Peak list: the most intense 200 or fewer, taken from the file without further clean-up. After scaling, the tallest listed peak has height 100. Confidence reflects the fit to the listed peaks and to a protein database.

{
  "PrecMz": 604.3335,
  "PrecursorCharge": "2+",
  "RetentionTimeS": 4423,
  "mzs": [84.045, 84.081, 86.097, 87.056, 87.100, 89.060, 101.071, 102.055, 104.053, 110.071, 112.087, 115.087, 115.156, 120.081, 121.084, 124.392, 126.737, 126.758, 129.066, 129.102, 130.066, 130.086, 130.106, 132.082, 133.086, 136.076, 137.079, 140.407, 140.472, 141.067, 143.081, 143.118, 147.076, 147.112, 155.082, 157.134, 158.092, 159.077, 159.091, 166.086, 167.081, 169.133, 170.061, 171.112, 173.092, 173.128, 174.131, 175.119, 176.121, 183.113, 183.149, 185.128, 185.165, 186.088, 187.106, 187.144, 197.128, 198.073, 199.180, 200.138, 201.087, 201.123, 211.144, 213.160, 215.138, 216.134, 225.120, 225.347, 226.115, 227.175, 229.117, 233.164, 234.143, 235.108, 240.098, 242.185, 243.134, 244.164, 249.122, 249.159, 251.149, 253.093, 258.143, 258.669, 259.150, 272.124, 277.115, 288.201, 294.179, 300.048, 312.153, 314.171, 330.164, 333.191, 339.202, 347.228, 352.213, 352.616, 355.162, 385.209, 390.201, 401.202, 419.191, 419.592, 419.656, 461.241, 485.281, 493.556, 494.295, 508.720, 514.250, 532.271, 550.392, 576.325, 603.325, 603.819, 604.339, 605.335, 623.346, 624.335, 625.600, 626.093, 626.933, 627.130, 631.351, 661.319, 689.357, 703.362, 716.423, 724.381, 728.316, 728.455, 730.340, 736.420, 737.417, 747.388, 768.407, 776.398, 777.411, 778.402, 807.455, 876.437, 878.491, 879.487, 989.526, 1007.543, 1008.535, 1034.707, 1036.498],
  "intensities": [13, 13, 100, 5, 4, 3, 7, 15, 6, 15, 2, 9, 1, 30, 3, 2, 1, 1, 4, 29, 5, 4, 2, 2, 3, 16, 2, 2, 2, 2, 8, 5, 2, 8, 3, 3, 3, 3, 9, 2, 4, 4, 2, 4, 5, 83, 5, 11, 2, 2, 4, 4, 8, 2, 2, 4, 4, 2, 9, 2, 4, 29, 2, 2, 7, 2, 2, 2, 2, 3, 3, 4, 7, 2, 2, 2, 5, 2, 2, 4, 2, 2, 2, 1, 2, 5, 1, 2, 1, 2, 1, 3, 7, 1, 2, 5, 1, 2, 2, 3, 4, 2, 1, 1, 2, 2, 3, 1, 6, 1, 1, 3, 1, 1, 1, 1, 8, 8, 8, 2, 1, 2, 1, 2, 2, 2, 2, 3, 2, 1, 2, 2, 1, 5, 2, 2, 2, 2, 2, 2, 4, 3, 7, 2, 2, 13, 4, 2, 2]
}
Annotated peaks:
y1 +K	147.11
y2 +S	234.14
y3 +I	347.23
y4 +F	494.30
y6 +IE	736.42
y7 +A	807.46
y8 +A	878.49
y9 +E	1007.54
b2 +SI	201.12
b3 +E	330.16
b4 +A	401.20
y1-H2O	129.10
y1-NH3	130.09
y2-H2O	216.13
y9-H2O	989.53
b2-H2O	183.11
b3-H2O	312.15
a2	173.13
int. AI-CO	157.13
int. EA-CO	173.09
int. AI	185.13
int. EA	201.09
int. IE-CO	215.14
int. IE-H2O	225.12
int. IE	243.13
int. EF-CO	249.12
int. EF	277.12
int. IEA	314.17
int. IEF	390.20
int. AIEF	461.24
immonium E-H2O	84.05
immonium K-NH3	84.08
immonium L/I	86.10
immonium E	102.06
immonium F	120.08
immonium L/I M+1	87.10
immonium F M+1	121.08
y1-H2O M+1	130.11
a2 M+1	174.13
y6 M+1	737.42
y8 M+1	879.49
Best hit: SIEAAIEFISK
Conf.: confident, 99%
Elemental formula: C55H90N12O18
Error: +2.4 ppm
Share of listed intensity explained: 57%
Measured neutral mass: 1206.652 Da
Probable co-eluting peptide: AAELEMELNEHSLVIDTLKEVDETRK (5+), giving b2 143.08, b3 272.12, b4 385.21, b5 514.25, y7 876.44

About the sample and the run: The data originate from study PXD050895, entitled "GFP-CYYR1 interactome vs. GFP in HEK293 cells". The origin of the sample is Homo sapiens. Sample details: strain: HEK293; material: cell lysate; extract: GFP-Trap affinity pull-down. The digestion used trypsin. Spectra were recorded on Q Exactive HF-X using HCD fragmentation.